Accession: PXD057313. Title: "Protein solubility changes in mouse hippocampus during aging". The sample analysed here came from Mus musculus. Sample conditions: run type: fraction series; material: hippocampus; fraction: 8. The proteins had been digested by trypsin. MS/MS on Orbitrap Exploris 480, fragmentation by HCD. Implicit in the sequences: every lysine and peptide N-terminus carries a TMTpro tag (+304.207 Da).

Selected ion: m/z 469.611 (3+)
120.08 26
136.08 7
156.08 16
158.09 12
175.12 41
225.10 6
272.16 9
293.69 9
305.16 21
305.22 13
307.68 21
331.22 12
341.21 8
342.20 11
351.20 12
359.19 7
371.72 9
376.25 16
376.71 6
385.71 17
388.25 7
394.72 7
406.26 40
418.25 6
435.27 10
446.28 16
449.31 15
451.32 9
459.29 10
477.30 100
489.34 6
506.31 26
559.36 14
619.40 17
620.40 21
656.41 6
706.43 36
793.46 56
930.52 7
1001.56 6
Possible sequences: {"TAHSSLALFR": 0.99}
Mods: only the fixed ones
Formula: C57[13C]7H104N16[15N]2O17
Calculated mass: 1405.8002 Da
Bonds covered: 8 of 9
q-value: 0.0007
Protein: SPRY domain-containing protein 4 (Spryd4, Q91WK1)
Precursor neutral mass: 1405.811 Da
Annotation: 120.08 immonium F, 158.09 y1-NH3, 175.12 y1, 225.10 int. HS, 272.16 int. SLA, 305.16 y2-NH3, 305.22 intact tag, 307.68 b3^2+, 342.20 b4-H2O^2+, 351.20 b4^2+, 359.19 int. SSLA, 385.71 b5-H2O^2+, 394.72 b5^2+, 406.26 b1, 418.25 y3-NH3, 435.27 y3, 449.31 a2, 459.29 b2-H2O, 477.30 b2, 506.31 y4, 619.40 y5, 706.43 y6, 793.46 y7, 930.52 y8, 1001.56 y9